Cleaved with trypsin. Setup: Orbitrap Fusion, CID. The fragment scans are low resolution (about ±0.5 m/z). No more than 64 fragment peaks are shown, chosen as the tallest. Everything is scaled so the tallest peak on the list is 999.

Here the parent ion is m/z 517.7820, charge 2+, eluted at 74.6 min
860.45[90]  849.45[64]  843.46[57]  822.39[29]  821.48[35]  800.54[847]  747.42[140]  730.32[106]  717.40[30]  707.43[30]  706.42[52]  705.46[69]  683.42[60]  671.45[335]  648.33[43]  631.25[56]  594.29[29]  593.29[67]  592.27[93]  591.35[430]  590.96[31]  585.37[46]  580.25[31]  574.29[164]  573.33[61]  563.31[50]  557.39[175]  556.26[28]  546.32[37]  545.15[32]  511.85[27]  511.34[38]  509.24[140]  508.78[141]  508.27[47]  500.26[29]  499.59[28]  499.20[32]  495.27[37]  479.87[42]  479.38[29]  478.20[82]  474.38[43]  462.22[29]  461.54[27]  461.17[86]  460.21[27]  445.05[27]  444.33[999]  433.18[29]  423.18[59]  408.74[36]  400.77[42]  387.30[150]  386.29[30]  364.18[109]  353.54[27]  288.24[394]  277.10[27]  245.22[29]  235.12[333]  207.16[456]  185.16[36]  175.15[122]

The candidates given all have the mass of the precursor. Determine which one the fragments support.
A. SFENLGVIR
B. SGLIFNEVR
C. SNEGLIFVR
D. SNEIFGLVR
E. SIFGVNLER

SFENLGVIR, choice A.

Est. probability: 99%
Assigned peaks:
y4 444.33
y7 800.54
a2 207.16
b5 591.35
y2 288.24
y6 671.45
b2 235.12
y5 557.39
b5-17 574.29
y3 387.30
prec-18^2 508.78
b7 747.42
y1 175.15
b3 364.18
b7-17 730.32
b5 iso1 592.27
b8 860.45
b4-17 461.17
b4 478.20
b5-18 573.33
b8-17 843.46
b6-17 631.25
a5 563.31
b6 648.33
y7^2 400.77
b4 iso1 479.38
b4-18 460.21